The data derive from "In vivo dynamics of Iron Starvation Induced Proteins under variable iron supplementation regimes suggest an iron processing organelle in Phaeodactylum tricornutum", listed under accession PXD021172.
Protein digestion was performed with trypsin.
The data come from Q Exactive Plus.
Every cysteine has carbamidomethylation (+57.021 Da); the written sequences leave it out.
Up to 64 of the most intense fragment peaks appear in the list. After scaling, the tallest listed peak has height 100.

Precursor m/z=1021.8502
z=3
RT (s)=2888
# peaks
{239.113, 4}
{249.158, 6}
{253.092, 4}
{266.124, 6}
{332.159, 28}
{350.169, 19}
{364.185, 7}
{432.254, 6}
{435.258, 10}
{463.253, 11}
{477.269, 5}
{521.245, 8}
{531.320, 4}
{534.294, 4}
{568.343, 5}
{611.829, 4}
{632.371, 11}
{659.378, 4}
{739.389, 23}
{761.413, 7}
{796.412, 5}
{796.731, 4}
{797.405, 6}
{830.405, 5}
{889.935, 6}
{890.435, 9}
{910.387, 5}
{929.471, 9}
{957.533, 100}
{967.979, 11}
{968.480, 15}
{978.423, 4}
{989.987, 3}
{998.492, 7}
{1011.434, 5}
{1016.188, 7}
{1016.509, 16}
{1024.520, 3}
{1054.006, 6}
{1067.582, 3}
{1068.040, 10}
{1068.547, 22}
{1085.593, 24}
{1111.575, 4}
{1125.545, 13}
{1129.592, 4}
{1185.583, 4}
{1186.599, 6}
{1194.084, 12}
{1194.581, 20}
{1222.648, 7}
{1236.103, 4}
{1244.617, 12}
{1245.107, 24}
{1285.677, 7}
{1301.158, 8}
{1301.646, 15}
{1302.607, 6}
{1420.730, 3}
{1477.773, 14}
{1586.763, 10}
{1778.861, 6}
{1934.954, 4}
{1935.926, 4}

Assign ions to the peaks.
239.113 -> internal TH; 253.092 -> internal HD; 266.124 -> internal HQ; 332.159 -> b3-H2O; 350.169 -> b3; 364.185 -> internal SYI; 432.254 -> y4; 435.258 -> a4; 463.253 -> b4; 477.269 -> internal SYIL; 531.320 -> y5; 534.294 -> y10-H2O++; 611.829 -> y11++; 632.371 -> y6; 659.378 -> b6-H2O; 739.389 -> y14++; 761.413 -> y7; 889.935 -> y17++; 890.435 -> y17++ iso1; 929.471 -> b8; 957.533 -> y9; 967.979 -> y19++; 968.480 -> y19++ iso1; 998.492 -> b9-H2O; 1016.509 -> b9; 1024.520 -> y20++; 1054.006 -> b20++; 1067.582 -> y10-H2O; 1068.040 -> y21++; 1068.547 -> y21++ iso1; 1085.593 -> y10; 1111.575 -> b10-H2O; 1125.545 -> y22++; 1129.592 -> b10; 1186.599 -> b11; 1194.084 -> y23++; 1194.581 -> y23++ iso1; 1222.648 -> y11; 1236.103 -> y24-NH3++; 1285.677 -> b12; 1301.158 -> y25++; 1477.773 -> y14; 1586.763 -> b15; 1778.861 -> y17; 1934.954 -> y19

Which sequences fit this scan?
  VSYILTHDSIGVGEDGPTHQPVETVSGLR, 99%

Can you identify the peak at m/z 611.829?
m/z 611.829 is labelled y11++, which refers to the last 11 residues (HQPVETVSGLR), charge 2+.

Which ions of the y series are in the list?
y4, y5, y6, y7, y9, y10, y11, y14, y17, y19, y20, y21, y22, y23 and y25.